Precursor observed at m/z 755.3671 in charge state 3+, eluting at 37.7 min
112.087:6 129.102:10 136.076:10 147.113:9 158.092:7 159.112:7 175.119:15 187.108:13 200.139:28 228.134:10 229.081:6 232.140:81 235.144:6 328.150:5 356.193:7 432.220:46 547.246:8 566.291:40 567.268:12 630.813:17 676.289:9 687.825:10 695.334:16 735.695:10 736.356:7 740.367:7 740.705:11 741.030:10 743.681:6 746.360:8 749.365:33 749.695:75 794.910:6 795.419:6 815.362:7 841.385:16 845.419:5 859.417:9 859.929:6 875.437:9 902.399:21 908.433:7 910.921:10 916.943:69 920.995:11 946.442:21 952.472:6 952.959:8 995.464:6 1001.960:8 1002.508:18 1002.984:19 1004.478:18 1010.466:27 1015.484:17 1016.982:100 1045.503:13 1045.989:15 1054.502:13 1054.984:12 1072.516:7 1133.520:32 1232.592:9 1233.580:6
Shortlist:
1. NLQARYEEEVLSREDAEGR - 0.99
Formula: C93H150N30O36 | Theoretical neutral mass: 2263.0829 Da | Precursor error: -1.5 ppm | Explained intensity: 74% | Cleavages seen: 12 of 18 | Measured neutral mass: 2263.079 Da
Labelled peaks: b17(2+) (1016.98); y2 (232.14); parent-NH3(3+) (749.70); b15(2+) (916.94); y4 (432.22); y10(2+) (566.29); parent-H2O(3+) (749.37); b9 (1133.52); a2 (200.14); y17-NH3(2+) (1010.47); y16-NH3(2+) (946.44); y8-NH3 (902.40); b8 (1004.48); y11(2+) (630.81); y9-NH3 (1015.48); y12(2+) (695.33); y14(2+) (841.39); y1 (175.12); b9(2+) (567.27); b2 (228.13); y15-NH3(2+) (910.92); immonium Y (136.08); b7 (875.44); y6 (676.29); b10 (1232.59); y5 (547.25); y1-NH3 (158.09); y7-NH3 (815.36); b3 (356.19); b15-NH3(2+) (908.43); immonium R-NH3 (112.09); b13(2+) isotope (795.42); b13(2+) (794.91)

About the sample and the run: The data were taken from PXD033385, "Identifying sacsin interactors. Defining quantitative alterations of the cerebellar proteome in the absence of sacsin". Species listed for the study: Homo sapiens and Mus musculus. The sample: strain: C57BL/6; material: cerebellum; genotype: wild type; extract: whole tissue lysate (8 M urea); method: Orbitrap Exploris 480. Cleavage enzyme: trypsin. Fragmentation mode: HCD.